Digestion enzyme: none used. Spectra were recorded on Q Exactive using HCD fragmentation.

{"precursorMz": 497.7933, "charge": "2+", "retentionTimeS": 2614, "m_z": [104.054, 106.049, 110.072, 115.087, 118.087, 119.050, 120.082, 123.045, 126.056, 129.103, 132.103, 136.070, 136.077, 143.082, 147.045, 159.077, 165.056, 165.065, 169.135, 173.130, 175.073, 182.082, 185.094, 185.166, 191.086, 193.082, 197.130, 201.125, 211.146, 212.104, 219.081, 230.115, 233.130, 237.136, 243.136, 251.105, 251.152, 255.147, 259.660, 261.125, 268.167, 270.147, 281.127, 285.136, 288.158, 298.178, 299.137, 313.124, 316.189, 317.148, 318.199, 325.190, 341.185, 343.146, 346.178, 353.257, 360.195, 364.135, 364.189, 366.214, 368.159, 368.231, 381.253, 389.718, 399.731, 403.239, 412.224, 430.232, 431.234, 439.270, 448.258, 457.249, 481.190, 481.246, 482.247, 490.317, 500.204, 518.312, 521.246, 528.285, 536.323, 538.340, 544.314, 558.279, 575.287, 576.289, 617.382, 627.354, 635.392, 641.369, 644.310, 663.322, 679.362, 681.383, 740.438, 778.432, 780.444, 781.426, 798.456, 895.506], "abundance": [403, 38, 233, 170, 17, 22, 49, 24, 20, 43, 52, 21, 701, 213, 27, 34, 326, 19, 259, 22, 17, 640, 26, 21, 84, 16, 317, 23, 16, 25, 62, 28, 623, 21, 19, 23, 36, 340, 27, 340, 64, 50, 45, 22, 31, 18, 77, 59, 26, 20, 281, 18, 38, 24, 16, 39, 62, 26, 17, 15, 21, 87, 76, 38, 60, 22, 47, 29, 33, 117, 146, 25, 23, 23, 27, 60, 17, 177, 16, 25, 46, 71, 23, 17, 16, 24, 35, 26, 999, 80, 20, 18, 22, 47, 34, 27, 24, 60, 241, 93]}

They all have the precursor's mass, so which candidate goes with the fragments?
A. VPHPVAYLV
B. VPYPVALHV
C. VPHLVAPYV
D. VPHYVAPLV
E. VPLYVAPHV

Pick B, VPYPVALHV. For the b and y ions, the match counts are 7 for A, 16 for B, 7 for C, 6 for D and 8 for E.

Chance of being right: 99%
Peak identities: 635.392 y6+, 136.077 imm(Y), 233.130 internal PY-CO, 255.147 y2+, 261.125 internal PY, 197.130 b2+, 318.199 y6++, 169.135 a2+, 798.456 y7+, 110.072 imm(H), 518.312 internal PVALH, 448.258 y8++, 439.270 y4+, 895.506 y8+, 368.231 y3+, 641.369 internal PYPVAL, 381.253 internal PVAL, 538.340 y5+, 268.167 internal PVA, 360.195 b3+, 399.731 y7++, 251.152 internal LH, 740.438 b7+, 431.234 internal YPVA, 627.354 b6+, 528.285 internal PYPVA, 457.249 b4+, 237.136 y2-H2O+, 118.087 y1+